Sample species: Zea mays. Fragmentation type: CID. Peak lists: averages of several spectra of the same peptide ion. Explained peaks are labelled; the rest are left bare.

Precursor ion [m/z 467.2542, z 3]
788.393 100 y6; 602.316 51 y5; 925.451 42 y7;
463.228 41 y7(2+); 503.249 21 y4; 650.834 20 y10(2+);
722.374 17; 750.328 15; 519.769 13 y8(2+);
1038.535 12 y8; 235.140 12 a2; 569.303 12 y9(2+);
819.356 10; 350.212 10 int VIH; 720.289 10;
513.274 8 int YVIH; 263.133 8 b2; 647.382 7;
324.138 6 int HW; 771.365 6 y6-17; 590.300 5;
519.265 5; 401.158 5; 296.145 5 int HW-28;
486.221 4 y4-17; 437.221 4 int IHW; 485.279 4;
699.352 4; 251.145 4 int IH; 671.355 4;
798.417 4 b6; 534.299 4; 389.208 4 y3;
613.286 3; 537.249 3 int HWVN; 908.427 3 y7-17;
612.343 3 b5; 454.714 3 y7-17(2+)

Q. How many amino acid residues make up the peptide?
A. Residue count: 11.

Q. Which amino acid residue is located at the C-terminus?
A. Arginine (R).

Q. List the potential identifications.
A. VYVIHWVNVDR
ID confidence: confident

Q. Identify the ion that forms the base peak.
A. mz=788.393; ion=y6; description=the last 6 residues (WVNVDR), charge 1+